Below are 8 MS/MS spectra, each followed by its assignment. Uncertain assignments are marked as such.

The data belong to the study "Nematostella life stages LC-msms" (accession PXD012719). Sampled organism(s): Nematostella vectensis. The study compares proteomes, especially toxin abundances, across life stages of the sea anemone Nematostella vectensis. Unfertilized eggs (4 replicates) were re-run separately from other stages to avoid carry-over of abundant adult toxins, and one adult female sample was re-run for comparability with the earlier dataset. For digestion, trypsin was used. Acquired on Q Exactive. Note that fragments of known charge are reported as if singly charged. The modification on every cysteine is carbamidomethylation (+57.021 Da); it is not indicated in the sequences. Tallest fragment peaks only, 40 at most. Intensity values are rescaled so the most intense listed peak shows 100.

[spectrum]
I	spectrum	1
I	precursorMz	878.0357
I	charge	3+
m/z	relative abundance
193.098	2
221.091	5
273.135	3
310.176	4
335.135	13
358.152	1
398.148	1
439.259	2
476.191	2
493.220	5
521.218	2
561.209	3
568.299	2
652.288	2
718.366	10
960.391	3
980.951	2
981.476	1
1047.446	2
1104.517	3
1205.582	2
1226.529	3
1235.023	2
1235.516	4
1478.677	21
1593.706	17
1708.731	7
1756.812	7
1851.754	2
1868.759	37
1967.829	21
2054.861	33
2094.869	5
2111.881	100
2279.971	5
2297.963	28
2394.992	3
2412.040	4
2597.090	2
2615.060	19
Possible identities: {"YGNWGSVCDDSWSREDANVVCR": "99%"}
Modifications: only the fixed ones; Calculated mass: 2631.0867 Da; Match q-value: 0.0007; Protein: SRCR domain-containing protein (NEMVEDRAFT_v1g152446, A7TAJ1); Precursor neutral mass: 2631.085 Da
Identified fragments:
2111.881  y18
1868.759  y15
2054.861  y17
2297.963  b20
1967.829  y16
1478.677  y12
1593.706  y13
335.135  b3
718.366  y6
1708.731  y14
2094.869  y18-NH3
493.220  a4
221.091  b2
1235.516  y21^2+ isotope
2394.992  y20-NH3
561.209  b5-NH3
1851.754  y15-NH3
1235.023  y21^2+
1047.446  y18-H2O^2+
193.098  a2
521.218  b4
358.152  internal GNW

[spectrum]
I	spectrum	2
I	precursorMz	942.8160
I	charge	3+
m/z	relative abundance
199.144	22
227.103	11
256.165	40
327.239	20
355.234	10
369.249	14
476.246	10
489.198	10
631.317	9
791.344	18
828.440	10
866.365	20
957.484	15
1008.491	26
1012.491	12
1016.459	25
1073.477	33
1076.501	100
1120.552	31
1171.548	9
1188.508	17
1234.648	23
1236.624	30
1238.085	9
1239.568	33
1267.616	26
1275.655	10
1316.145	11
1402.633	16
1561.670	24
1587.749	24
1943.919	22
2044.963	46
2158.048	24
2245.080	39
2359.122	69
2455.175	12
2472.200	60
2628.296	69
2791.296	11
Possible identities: {"VVGVLNSLTGDLAGKYYPLSGMDEATR": "99%"}
Modifications: none; Calculated mass: 2825.4269 Da; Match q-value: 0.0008; Precursor neutral mass: 2825.426 Da
Identified fragments:
1076.501  y10
2359.122  y22
2628.296  y25
2472.200  y23
2044.963  y19
256.165  b3
2245.080  y21
1239.568  y11
1267.616  b25-NH3^2+
2158.048  y20
1587.749  y14
199.144  b2
1943.919  y18
327.239  a4
866.365  y8
1402.633  y12
369.249  internal VGVL
2455.175  y23-NH3
355.234  b4
476.246  y4
1171.548  y22-NH3^2+

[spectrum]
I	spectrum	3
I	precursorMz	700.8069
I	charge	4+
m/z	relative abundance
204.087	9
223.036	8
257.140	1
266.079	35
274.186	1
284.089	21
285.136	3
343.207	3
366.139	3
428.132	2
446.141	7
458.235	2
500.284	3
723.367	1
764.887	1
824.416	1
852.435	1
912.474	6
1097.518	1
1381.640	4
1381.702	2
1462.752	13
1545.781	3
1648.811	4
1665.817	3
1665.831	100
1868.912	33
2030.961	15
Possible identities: {"SCMSYMSCAGSRYSHLRESFLDR": "60%"}
Precursor neutral mass: 2799.198 Da
Identified fragments:
1665.831  y13
1648.811  y13-NH3
824.416  y13-H2O^2+

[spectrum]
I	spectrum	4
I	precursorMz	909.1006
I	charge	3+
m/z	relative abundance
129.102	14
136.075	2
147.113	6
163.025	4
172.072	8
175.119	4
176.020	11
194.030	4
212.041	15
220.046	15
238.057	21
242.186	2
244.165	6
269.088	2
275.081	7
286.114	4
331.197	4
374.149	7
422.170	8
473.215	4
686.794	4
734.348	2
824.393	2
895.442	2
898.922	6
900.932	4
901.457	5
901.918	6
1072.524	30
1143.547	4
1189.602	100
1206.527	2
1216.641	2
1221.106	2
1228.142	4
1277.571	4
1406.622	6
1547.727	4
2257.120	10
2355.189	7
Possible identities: {"NGNPTIEAIHDPNM(ox)EFSNGNILSPK": "55%"}
Precursor neutral mass: 2724.280 Da
Identified fragments:
129.102  y1-H2O
172.072  b2
147.113  y1
244.165  y2
286.114  b3
331.197  y3
269.088  b3-NH3

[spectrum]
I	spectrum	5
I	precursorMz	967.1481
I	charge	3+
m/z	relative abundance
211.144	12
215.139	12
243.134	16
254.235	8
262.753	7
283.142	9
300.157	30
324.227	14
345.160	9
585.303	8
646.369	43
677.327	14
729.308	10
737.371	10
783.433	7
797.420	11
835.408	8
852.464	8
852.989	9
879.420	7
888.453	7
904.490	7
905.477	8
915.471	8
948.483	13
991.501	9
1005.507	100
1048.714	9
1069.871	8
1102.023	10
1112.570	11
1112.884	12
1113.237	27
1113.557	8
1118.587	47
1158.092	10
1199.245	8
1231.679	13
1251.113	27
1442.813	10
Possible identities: {"DALVWLSLMKEELGDEWTHPNLFR": "90%"}
Modifications: none; Calculated mass: 2898.4375 Da; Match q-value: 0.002; Protein: Deoxyribose-phosphate aldolase (NEMVEDRAFT_v1g235129, A7S9A2); Precursor neutral mass: 2898.422 Da
Identified fragments:
646.369  y5
300.157  b3
1251.113  y20^2+
677.327  y11-H2O^2+
1158.092  y19^2+
585.303  b5
915.471  b16^2+
783.433  y6

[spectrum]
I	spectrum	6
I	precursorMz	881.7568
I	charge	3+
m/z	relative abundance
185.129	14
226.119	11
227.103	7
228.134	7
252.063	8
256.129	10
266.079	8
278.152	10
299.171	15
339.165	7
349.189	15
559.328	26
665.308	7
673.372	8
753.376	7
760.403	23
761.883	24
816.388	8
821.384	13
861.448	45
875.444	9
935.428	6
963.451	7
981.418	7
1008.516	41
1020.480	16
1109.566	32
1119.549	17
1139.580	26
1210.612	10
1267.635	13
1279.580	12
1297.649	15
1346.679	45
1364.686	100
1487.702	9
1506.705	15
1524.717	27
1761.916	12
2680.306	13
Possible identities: {"AINPESGFFGVCPGTTFTSNPIAMK": "99%"}
Modifications: only the fixed ones; Calculated mass: 2642.2509 Da; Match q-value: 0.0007; Protein: phosphoenolpyruvate carboxykinase (GTP) (NEMVEDRAFT_v1g166166, A7S416); Precursor neutral mass: 2642.249 Da
Identified fragments:
1364.686  y13
1346.679  y13-H2O
861.448  y8
1008.516  y9
1109.566  y10
1524.717  y14
559.328  y5
760.403  y7
1119.549  b11
1020.480  b10
299.171  b3
1506.705  y14-H2O
349.189  y3
185.129  b2
1267.635  y12
1279.580  b12
1210.612  y11
278.152  y2
256.129  internal PGT
673.372  y6
816.388  b8
228.134  internal IN
963.451  b9
227.103  internal PE

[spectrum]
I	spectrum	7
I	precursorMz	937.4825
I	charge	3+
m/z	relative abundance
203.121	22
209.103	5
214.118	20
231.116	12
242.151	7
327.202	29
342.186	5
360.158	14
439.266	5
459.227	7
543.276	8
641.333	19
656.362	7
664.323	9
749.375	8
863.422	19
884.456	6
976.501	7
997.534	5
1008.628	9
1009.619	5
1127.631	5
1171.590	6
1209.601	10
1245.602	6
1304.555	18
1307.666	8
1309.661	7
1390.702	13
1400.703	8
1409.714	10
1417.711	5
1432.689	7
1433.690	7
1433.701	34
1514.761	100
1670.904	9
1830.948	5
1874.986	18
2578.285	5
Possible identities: {"IQETALPMLLADPPVNMIAQSQSGTGK": "90%"}
Modifications: none; Calculated mass: 2809.4354 Da; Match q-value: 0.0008; Protein: RNA helicase (NEMVEDRAFT_v1g89179, A7RPJ2); Precursor neutral mass: 2809.426 Da
Identified fragments:
1514.761  y15
641.333  internal PMLLAD
863.422  y9
664.323  y7
749.375  y15-NH3^2+
543.276  b5
976.501  y10
656.362  b6
242.151  b2
884.456  b8
1417.711  y14
342.186  internal LPM
997.534  b9

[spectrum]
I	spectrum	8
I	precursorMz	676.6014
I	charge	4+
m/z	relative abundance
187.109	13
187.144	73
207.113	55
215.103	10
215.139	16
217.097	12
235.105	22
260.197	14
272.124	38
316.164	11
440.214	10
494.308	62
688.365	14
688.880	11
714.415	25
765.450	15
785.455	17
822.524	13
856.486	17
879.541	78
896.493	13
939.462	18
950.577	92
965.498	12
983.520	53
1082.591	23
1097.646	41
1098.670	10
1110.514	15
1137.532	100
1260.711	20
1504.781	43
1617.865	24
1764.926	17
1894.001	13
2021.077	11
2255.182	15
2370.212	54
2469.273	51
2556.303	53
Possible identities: {"FSVDSFKQFLEDYFAGSLKPHIK": "99%"}
Modifications: none; Calculated mass: 2702.3744 Da; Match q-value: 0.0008; Protein: Protein disulfide-isomerase (NEMVEDRAFT_v1g218982, A7SXD7); Precursor neutral mass: 2702.376 Da
Identified fragments:
950.577  y9
879.541  y8
494.308  y4
207.113  a2
2370.212  y20
2556.303  y22
2469.273  y21
1504.781  y13
1097.646  y10
1617.865  y14
235.105  b2
1260.711  y11
939.462  b8
1764.926  y15
2255.182  y19
688.365  y12^2+
260.197  y2
187.109  internal SV
822.524  y7
217.097  b2-H2O
316.164  b3-H2O
2021.077  y17
215.103  internal VD